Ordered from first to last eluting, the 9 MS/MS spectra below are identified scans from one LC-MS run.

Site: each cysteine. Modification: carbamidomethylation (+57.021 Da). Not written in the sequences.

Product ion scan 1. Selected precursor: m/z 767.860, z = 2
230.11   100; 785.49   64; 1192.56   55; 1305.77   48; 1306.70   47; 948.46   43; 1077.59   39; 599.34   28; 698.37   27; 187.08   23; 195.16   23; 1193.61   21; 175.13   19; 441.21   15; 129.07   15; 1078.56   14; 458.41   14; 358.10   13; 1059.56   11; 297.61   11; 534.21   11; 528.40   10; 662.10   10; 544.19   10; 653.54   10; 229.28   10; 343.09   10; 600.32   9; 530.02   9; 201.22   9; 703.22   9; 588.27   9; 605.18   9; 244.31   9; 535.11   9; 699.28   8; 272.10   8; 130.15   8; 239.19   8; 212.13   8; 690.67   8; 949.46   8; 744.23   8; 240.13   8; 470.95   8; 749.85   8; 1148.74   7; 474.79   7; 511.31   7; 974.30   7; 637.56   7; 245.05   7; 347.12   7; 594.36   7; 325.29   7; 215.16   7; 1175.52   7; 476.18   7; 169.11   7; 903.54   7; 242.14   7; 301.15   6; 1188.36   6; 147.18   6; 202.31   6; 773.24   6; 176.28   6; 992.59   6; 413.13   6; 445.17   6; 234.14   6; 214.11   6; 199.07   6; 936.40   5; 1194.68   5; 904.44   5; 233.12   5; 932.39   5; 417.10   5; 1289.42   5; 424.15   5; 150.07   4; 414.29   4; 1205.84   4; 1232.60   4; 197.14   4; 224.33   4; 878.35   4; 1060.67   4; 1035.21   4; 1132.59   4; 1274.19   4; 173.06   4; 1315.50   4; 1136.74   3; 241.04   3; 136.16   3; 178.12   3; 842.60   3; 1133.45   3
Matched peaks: y1 175.13, y4 528.40, y5 599.34, y6 698.37, y7 785.49, y8 948.46, y8 2+ 474.79, y9 1077.59, y10 1192.56, y11 1305.77, y11 2+ 653.54, b2 230.11, b4 458.41, b8 936.40, y3-NH3 424.15, y4-NH3 511.31, y9-H2O 1059.56, y10-NH3 1175.52, b2-H2O 212.13, b3-H2O 325.29, y3 or b4-NH3 441.21, Imm-Y 136.16, y5 13C 600.32, y6 13C 699.28, y8 13C 949.46, y9-H2O 13C 1060.67, y9 13C 1078.56, y10 13C 1193.61, y11 13C 1306.70
Leading candidate: TQLDEYSVASHER, 99%
Monoisotopic mass: 1533.7059 Da
Organism: Mycolicibacterium smegmatis

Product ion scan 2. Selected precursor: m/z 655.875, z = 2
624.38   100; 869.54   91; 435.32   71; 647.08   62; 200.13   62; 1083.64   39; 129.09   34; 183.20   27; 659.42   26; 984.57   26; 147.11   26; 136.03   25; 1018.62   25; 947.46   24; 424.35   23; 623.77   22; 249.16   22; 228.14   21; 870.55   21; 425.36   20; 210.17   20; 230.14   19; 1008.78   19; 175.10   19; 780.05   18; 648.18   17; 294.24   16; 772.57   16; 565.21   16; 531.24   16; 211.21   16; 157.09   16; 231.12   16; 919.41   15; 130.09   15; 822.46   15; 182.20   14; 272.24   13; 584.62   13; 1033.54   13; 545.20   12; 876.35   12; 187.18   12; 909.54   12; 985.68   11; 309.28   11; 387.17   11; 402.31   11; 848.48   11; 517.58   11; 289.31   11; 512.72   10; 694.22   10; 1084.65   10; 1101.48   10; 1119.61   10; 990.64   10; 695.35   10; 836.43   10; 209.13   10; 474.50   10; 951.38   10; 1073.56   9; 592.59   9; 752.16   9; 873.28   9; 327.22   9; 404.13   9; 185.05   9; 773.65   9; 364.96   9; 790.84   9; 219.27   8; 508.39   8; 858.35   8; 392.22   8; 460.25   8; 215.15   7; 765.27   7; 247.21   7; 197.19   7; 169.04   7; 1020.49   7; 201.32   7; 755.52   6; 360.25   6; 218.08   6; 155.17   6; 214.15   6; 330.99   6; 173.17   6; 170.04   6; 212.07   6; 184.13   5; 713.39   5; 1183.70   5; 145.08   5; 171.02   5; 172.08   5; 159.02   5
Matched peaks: y1 175.10, y3 402.31, y4 531.24, y5 659.42, y6 772.57, y7 869.54, y7 2+ 435.32, y8 984.57, y9 1083.64, b2 228.14, b3 327.22, b8 909.54, y1-H2O 157.09, y6-NH3 755.52, b2-H2O 210.17, b3-H2O 309.28, b9-NH3 1020.49, b10-NH3 1119.61, a2 200.13, a6 624.38, parent-H2O 2+ 647.08, y6 13C 773.65, y7 13C 870.55, y8 13C 985.68, y9 13C 1084.65
Leading candidate: QVVDPLKEQVR, 99%
Monoisotopic mass: 1309.7354 Da
Organism: Mycolicibacterium smegmatis

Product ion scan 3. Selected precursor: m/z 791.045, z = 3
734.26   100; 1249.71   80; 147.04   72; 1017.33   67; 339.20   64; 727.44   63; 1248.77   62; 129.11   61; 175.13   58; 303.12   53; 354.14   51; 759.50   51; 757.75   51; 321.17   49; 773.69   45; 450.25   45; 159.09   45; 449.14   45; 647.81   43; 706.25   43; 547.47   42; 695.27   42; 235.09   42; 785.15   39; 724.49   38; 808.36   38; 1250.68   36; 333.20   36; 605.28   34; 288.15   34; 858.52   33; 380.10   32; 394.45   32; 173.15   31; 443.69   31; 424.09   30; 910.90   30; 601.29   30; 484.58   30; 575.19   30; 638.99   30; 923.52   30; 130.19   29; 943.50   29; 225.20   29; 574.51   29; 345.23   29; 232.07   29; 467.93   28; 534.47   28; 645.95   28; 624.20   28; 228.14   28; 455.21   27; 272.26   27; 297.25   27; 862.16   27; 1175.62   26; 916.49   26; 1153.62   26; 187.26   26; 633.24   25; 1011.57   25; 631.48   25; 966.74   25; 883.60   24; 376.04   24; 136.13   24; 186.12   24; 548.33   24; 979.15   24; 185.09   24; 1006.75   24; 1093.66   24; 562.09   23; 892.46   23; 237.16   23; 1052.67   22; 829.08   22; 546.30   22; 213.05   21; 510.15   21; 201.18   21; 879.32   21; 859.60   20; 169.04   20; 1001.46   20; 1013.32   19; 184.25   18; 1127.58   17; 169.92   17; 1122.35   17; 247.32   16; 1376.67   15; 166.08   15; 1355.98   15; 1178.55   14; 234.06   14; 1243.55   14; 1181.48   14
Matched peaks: y1 147.04, y2 333.20, y5 633.24, y7 858.52, y10 2+ 605.28, y15 2+ 910.90, y17 2+ 1017.33, b3 339.20, b7 2+ 394.45, b8 2+ 443.69, b11 2+ 631.48, b12 1376.67, b13 2+ 757.75, y1-H2O 129.11, b2-NH3 185.09, b3-H2O 321.17, b11-H2O 1243.55, parent-H2O 3+ 785.15, Imm-W 159.09, y7 13C 859.60
Leading candidate: NSHPDVHVFEVDHPQTQAWK, 99%
Monoisotopic mass: 2370.1141 Da
Organism: Mycolicibacterium smegmatis

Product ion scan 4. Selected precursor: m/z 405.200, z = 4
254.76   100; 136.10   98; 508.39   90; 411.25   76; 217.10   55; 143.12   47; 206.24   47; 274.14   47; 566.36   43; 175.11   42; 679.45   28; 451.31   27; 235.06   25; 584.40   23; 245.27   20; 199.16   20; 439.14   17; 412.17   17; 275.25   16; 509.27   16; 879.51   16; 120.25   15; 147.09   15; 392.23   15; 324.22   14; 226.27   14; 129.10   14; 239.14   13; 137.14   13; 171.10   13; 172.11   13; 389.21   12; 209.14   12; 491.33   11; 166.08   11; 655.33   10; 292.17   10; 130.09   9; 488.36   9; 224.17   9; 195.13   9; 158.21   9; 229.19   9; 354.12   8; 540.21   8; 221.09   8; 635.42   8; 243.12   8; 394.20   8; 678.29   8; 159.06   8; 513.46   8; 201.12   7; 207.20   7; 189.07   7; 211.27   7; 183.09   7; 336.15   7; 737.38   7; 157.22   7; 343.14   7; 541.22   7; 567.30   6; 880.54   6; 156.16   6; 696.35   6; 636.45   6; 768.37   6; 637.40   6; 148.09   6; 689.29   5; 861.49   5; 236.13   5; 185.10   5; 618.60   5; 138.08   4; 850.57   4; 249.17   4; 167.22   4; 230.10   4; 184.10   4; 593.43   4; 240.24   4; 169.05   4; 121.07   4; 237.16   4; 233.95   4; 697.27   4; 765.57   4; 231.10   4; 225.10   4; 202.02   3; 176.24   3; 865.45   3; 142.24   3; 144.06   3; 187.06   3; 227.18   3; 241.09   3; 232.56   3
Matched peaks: y1 175.11, y2 274.14, y3 411.25, y3 2+ 206.24, y4 508.39, y4 2+ 254.76, y6 737.38, y7 850.57, b2 229.19, b6 768.37, y3-NH3 394.20, y4-NH3 491.33, a2 201.12, y3 13C 412.17, y4 13C 509.27
Leading candidate: IDWHTDLNDPHVR, 99%
Monoisotopic mass: 1616.7696 Da
Organism: Mycolicibacterium smegmatis

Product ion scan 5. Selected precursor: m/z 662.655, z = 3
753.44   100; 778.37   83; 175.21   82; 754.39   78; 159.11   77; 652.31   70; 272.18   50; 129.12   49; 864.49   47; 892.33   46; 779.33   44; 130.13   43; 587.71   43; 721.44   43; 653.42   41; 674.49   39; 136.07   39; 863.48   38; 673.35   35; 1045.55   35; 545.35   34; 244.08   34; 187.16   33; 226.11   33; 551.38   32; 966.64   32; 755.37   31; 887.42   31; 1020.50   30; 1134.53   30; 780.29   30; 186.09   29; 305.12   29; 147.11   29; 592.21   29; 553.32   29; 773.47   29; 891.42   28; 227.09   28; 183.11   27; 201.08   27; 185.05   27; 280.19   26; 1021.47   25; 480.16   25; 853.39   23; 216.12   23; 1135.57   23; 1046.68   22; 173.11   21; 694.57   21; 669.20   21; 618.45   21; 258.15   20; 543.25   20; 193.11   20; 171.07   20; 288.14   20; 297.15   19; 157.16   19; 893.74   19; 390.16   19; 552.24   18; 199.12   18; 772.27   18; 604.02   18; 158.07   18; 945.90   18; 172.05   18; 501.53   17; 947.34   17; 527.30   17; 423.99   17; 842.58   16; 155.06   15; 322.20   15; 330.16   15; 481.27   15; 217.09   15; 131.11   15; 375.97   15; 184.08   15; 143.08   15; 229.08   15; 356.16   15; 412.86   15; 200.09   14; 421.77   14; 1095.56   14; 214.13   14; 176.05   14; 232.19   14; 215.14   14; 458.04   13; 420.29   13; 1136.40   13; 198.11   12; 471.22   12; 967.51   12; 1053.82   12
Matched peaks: y1 175.21, y2 322.20, y5 551.38, y6 652.31, y7 753.44, y9 966.64, y10 1095.56, b6 721.44, b7 778.37, b8 891.42, b9 1020.50, b10 1134.53, y1-H2O 157.16, a1 129.12, b7 13C 779.33, y9 13C 967.51, b10 13C 1135.57
Leading candidate: RFCGAEGIENVTTASAFR, 99%
Monoisotopic mass: 1984.9425 Da
Organism: Mycolicibacterium smegmatis

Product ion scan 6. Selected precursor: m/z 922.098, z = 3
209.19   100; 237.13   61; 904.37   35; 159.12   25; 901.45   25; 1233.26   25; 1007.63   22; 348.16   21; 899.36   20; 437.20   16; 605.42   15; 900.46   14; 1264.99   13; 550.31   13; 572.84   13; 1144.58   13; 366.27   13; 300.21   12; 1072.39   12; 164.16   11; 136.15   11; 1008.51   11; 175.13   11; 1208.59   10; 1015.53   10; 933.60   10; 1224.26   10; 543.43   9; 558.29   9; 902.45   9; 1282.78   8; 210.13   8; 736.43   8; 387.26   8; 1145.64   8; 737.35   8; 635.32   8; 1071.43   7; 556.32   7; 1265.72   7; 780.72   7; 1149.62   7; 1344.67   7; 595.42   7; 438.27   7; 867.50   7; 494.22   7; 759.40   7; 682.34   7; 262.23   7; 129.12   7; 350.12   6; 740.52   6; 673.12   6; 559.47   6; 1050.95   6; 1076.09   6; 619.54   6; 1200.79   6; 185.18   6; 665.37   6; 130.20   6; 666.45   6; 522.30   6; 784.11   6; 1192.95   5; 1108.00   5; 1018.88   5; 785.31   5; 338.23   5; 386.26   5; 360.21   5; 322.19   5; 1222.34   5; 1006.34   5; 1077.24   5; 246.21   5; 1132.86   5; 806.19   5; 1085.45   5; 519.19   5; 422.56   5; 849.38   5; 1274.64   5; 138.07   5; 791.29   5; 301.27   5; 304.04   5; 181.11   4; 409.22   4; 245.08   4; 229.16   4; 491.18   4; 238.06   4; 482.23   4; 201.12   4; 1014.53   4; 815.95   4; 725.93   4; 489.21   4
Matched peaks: y1 175.13, y2 246.21, y5 595.42, y6 682.34, y8 867.50, y9 1014.53, y10 1071.43, y11 1208.59, y14 2+ 740.52, y17 2+ 933.60, y20 2+ 1108.00, y23 2+ 1264.99, b2 237.13, b3 366.27, b4 437.20, b5 550.31, b7 736.43, b8 899.36, b9 2+ 543.43, y2-NH3 229.16, y8-H2O 849.38, b3-H2O 348.16, a2 209.19, a3 338.23, Imm-Y 136.15, Imm-W 159.12, b8 13C 900.46
Leading candidate: HVEAIDAYWVTAAEHGM(+15.99)NASTFTAR, 99%
Monoisotopic mass: 2763.2711 Da
Organism: Mycolicibacterium smegmatis

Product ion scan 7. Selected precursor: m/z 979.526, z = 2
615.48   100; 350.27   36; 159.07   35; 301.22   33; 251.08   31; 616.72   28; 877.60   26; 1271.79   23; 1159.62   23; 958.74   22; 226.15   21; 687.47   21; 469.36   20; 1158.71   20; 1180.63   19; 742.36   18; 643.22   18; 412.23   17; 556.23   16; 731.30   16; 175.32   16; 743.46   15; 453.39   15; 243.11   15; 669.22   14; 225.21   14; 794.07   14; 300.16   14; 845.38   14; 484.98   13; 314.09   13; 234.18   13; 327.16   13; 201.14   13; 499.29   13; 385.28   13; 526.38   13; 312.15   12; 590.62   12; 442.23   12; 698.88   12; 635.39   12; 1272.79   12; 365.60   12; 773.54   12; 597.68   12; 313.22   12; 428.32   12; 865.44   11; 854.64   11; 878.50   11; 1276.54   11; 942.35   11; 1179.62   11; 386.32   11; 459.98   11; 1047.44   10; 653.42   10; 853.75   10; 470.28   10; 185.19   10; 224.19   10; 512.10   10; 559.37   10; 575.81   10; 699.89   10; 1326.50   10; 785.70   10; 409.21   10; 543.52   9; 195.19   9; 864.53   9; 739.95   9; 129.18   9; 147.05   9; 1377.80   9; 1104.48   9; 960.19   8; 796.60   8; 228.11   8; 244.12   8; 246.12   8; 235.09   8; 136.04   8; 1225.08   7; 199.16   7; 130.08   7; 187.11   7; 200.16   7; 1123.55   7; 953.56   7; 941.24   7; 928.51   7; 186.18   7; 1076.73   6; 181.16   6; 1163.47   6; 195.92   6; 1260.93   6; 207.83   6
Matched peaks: y1 147.05, y6 615.48, y8 845.38, y9 958.74, y11 1158.71, y12 1271.79, b2 159.07, b8 687.47, y1-H2O 129.18, y3-H2O 301.22, b5-H2O 428.32, b6-H2O 499.29, b7-H2O 556.23, y12 13C 1272.79
Leading candidate: SAATDAGLISLLDDPKATAK, 90%
Monoisotopic mass: 1957.0368 Da
Organism: Mycolicibacterium smegmatis

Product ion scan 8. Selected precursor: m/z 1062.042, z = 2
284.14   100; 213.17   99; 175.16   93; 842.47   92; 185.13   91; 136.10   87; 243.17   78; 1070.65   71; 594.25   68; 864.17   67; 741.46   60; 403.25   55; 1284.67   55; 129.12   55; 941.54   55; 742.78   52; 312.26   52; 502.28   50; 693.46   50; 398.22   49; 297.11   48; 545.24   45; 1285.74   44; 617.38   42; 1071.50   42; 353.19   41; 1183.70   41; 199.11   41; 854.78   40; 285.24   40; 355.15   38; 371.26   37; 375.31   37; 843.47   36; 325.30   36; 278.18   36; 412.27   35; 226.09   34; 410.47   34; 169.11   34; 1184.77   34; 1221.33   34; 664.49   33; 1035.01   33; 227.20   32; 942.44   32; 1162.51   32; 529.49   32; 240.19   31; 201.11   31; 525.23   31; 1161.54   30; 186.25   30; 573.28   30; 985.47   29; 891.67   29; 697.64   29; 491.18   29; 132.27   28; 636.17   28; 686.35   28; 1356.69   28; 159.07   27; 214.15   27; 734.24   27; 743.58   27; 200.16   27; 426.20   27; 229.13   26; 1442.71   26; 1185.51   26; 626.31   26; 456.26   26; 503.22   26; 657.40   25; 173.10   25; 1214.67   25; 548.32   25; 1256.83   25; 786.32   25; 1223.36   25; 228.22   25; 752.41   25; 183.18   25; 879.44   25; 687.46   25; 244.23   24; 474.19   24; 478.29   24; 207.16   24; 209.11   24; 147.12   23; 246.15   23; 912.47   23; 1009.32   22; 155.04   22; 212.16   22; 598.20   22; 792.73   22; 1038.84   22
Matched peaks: y1 175.16, y2 246.15, y6 594.25, y7 741.46, y8 842.47, y9 941.54, y10 1070.65, y11 1183.70, y12 1284.67, y14 1442.71, y15 2+ 786.32, b2 213.17, b3 284.14, b4 398.22, y2-NH3 229.13, b5-NH3 478.29, a2 185.13, a10 912.47, y8 13C 843.47, y9 13C 942.44, y10 13C 1071.50, y11 13C 1184.77, y12 13C 1285.74
Leading candidate: LVANPGESATIEVTFGGFSAR, 99%
Monoisotopic mass: 2122.0695 Da
Organism: Mycolicibacterium smegmatis

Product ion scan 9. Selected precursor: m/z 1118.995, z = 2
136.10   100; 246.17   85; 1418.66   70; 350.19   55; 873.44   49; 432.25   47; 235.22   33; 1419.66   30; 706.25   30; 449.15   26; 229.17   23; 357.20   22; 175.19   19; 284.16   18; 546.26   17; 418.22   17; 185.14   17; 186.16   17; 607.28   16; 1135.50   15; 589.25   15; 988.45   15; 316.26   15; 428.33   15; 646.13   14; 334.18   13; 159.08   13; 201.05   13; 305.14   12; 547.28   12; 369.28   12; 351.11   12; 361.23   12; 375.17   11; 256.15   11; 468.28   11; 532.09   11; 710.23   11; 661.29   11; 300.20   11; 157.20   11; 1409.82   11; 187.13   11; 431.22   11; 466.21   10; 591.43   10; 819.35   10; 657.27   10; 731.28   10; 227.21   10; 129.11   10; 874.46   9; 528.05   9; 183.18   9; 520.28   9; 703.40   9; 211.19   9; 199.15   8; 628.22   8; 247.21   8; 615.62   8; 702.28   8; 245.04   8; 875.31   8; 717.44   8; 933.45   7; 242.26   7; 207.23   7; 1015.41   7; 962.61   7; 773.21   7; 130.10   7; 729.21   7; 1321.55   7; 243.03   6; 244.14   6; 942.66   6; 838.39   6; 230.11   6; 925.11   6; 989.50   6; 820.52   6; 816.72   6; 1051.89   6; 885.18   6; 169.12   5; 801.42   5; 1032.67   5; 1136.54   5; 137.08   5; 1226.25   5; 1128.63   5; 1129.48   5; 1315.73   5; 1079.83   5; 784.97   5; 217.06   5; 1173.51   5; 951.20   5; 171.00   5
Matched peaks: y1 175.19, y2 246.17, y3 361.23, y4 432.25, y5 547.28, y7 873.44, y8 988.45, y9 1135.50, y10 1321.55, y10 2+ 661.29, y11 1418.66, b2 187.13, b3 350.19, b4 449.15, b7 706.25, b8 819.35, y1-H2O 157.20, y2-NH3 229.17, b2-H2O 169.12, b4-H2O 431.22, b8-H2O 801.42, y6 or y11 2+ 710.23, Imm-Y 136.10, b3 13C 351.11, b8 13C 820.52, y7 13C 874.46, y8 13C 989.50, y9 13C 1136.54, y11 13C 1419.66
Leading candidate: DAYVEAGLPWFDYYDADAR, 99%
Monoisotopic mass: 2235.9749 Da
Organism: Mycolicibacterium smegmatis

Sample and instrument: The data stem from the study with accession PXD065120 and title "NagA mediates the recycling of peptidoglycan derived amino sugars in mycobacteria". This sample is of Mycolicibacterium smegmatis origin. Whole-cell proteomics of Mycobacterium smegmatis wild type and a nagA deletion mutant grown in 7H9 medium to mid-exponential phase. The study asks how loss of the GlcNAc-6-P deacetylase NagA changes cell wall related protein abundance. Sample details: material: whole cells; medium: Middlebrook 7H9; time: mid-exponential phase (OD600 0.8); genotype: wild type. Digested with trypsin. MS used: Orbitrap Fusion. Fragment masses are of low resolution, good to about 0.5 m/z.